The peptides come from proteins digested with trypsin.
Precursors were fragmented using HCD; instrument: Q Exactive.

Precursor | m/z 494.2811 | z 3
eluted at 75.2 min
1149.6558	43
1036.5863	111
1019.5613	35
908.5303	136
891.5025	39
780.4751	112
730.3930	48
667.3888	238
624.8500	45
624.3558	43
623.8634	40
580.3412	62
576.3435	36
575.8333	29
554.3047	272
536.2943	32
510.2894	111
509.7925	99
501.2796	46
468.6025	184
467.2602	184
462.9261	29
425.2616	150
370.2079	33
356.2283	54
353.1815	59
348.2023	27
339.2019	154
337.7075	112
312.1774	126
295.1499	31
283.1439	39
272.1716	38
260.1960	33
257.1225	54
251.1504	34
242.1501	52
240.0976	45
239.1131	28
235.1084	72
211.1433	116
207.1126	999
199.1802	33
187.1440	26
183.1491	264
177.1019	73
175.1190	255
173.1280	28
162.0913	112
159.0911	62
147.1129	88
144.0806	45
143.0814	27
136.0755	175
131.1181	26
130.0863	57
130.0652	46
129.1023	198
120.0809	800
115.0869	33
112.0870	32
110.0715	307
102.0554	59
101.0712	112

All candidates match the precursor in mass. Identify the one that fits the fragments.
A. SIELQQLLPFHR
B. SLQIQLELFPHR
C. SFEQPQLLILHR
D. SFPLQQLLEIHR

(D)
Count the b and y ions that match: 3 for A, 2 for B, 5 for C and 10 for D.

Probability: 99%
Identified fragments: 101.0712 immonium Q; 102.0554 immonium E; 110.0715 immonium H; 112.0870 immonium R-NH3; 120.0809 immonium F; 175.1190 y1; 183.1491 internal-PL-CO; 207.1126 a2; 211.1433 internal-PL; 235.1084 b2; 242.1501 internal-LQ; 251.1504 internal-IH; 257.1225 internal-QQ; 295.1499 y2-NH3; 312.1774 y2; 339.2019 internal-PLQ; 370.2079 internal-LQQ; 425.2616 y3; 467.2602 internal-PLQQ; 509.7925 y8-H2O++; 510.2894 y8-NH3++; 536.2943 y4-H2O; 554.3047 y4; 580.3412 internal-PLQQL; 623.8634 y10++; 667.3888 y5; 780.4751 y6; 891.5025 y7-NH3; 908.5303 y7; 1019.5613 y8-NH3; 1036.5863 y8